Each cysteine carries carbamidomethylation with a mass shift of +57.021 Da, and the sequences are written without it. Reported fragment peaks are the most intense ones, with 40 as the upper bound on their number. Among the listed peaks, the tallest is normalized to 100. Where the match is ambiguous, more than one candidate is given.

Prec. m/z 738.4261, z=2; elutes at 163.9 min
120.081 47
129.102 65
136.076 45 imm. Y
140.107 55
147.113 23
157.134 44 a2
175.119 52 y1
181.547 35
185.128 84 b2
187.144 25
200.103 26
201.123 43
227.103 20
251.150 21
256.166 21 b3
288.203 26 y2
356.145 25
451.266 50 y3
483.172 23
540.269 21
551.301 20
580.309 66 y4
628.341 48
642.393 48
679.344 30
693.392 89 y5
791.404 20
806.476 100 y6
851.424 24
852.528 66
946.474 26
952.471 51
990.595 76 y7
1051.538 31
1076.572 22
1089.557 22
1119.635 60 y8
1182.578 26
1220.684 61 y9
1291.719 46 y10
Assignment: LAATEK[+56.0262]LLEYLR (0.90)
Theoretical neutral mass: 1474.8395 Da | Precursor mass error: -1.3 ppm | Explained intensity: 49% | Bond coverage: 10 of 11 | Protein: Myb-binding protein 1A (MYBBP1A, Q9BQG0) | Location: 51-62 | Order taken from the database: L1-A2

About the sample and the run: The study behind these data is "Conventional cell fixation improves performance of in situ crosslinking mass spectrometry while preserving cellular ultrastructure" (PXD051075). Species listed for the study: Escherichia coli and Homo sapiens. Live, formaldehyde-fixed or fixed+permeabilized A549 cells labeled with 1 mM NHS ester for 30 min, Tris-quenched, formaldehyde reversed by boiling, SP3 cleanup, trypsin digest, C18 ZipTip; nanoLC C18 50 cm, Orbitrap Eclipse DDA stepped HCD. The sample: strain: A549; material: cells; treatment: no fixation; dose: 1 mM labeling reagent; time: 30 min labeling; medium: Ham's F-12K with 10% FBS. For digestion, trypsin was used. Mass spectrometer Orbitrap Eclipse, fragmentation HCD.